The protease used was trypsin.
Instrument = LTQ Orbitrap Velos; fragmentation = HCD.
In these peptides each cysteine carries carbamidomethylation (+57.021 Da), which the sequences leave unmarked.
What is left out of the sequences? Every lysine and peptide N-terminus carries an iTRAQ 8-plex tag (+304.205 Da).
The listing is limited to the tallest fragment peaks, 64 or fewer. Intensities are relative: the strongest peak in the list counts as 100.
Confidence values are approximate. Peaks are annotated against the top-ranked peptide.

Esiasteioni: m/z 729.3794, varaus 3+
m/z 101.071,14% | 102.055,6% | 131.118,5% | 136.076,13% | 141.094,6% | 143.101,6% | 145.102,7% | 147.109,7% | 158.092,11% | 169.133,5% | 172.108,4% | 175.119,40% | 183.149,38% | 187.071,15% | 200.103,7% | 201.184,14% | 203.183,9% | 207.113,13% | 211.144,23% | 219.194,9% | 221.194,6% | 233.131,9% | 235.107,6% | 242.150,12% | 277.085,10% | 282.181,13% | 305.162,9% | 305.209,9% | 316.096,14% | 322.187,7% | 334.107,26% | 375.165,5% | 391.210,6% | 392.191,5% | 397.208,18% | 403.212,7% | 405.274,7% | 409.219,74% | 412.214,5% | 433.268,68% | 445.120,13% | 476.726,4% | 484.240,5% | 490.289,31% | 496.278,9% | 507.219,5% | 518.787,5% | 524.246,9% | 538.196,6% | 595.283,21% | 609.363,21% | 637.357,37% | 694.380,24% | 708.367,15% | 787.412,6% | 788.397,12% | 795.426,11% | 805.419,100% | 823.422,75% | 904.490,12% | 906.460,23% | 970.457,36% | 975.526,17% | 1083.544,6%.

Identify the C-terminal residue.
Arginine, i.e. R.

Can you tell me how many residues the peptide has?
17 residues.

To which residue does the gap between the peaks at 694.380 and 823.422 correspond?
Peak-to-peak difference 129.042; matches glutamate (E), residue mass 129.043.

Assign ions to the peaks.
175.119 [y1], 322.187 [y2], 409.219 [y3], 524.246 [y4], 595.283 [y5], 708.367 [y6], 805.419 [y7], 403.212 [y7^2], 904.490 [y8], 975.526 [y9], 433.268 [b1], 490.289 [b2], 637.357 [b3], 694.380 [b4], 823.422 [b5], 970.457 [b6], 1083.544 [b7], 158.092 [y1-NH3], 305.162 [y2-NH3], 391.210 [y3-H2O], 392.191 [y3-NH3], 507.219 [y4-NH3], 787.412 [y7-H2O], 788.397 [y7-NH3], 906.460 [b6-CH4SO], 405.274 [a1], 609.363 [a3], 795.426 [a5], 172.108 [int(QA-CO)], 183.149 [int(PL-CO)], 187.071 [int(GE)], 200.103 [int(QA)], 207.113 [int(SF-CO)], 211.144 [int(PL)], 235.107 [int(SF)], 242.150 [int(LQ)], 277.085 [int(EM[Oxidation])], 282.181 [int(PLA)], 316.096 [int(GEM[Oxidation]-H2O)], 334.107 [int(GEM[Oxidation])], 397.208 [int(PLAD)], 484.240 [int(PLADS)], 101.071 [immonium Q], 102.055 [immonium E], 305.209 [whole tag]

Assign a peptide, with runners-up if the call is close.
QGFGEM[Oxidation]LQAVPLADSFR (very high)